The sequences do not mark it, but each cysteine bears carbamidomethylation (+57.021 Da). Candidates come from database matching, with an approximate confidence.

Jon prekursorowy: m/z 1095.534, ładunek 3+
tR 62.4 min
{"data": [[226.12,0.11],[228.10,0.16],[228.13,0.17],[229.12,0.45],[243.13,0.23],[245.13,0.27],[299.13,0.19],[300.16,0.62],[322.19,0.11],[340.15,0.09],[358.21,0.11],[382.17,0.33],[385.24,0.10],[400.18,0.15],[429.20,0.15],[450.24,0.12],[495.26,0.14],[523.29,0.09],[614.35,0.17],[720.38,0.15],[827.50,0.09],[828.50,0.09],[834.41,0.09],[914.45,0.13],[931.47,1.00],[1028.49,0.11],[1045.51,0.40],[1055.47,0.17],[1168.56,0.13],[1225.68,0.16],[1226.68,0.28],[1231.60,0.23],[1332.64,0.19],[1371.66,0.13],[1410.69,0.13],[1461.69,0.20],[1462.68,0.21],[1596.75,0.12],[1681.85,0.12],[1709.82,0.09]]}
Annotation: 931.47 -> y7 | 300.16 -> b3 | 229.12 -> b2 | 1045.51 -> y8 | 1231.60 -> y9 | 243.13 -> internal LE | 1462.68 -> y11 isotope | 1461.69 -> y11 | 1332.64 -> y10 | 228.13 -> internal GGL | 429.20 -> internal DALE | 720.38 -> y5 | 914.45 -> y7-NH3 | 1168.56 -> b21-NH3 2+ | 1371.66 -> y23 2+ | 450.24 -> y3 | 1596.75 -> b15 | 322.19 -> y2 | 1028.49 -> y8-NH3 | 1709.82 -> b16 | 834.41 -> y6
Likeliest peptide: LDALEPDNRIESEGGLIETWNPNNRQFR isolated at M+1 [favoured, 75%]; else LDALEPDNRIESEGGLIETWN(deam)PNNRQFR [outside chance, 5%]
Measured neutral mass: 3283.580 Da (M+1 peak)

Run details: Digestion of the proteins employed trypsin. MS/MS fragmentation: HCD.